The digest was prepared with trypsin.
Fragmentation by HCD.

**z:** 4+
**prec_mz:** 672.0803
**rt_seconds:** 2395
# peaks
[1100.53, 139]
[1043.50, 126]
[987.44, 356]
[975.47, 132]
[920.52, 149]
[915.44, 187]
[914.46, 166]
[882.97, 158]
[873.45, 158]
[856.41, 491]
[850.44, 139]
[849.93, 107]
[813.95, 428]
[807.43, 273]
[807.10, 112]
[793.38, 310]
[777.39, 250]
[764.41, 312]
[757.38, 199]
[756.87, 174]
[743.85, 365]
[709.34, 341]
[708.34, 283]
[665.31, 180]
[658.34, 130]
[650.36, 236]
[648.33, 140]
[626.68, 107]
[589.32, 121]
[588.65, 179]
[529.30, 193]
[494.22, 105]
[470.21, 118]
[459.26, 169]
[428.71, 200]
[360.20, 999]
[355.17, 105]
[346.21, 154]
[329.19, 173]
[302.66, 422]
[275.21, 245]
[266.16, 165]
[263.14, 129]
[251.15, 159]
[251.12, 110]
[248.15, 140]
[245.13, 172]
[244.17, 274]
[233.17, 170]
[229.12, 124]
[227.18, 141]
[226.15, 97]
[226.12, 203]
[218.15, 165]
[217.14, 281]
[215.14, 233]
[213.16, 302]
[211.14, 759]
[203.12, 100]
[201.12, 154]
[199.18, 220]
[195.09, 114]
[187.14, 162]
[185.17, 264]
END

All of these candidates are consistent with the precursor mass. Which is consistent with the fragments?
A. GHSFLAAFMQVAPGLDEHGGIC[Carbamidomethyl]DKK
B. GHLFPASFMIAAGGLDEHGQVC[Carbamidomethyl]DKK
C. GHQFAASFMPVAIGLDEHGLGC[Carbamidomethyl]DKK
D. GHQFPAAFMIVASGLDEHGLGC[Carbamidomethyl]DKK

GHQFPAAFMIVASGLDEHGLGC[Carbamidomethyl]DKK, option D. Matched b and y ions: 5 for A, 5 for B, 7 for C and 18 for D.

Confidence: 0.99
Annotation: [(195.09, "b2"), (275.21, "y2"), (355.17, "b7++"), (428.71, "b8++"), (470.21, "b4"), (494.22, "b9++"), (708.34, "y13++"), (709.34, "b7"), (743.85, "y14++"), (777.39, "y7"), (793.38, "y15++"), (849.93, "y16++"), (850.44, "y16++ isotope"), (856.41, "b8"), (914.46, "y8"), (915.44, "y17++"), (987.44, "b9"), (1043.50, "y9"), (1100.53, "b10")]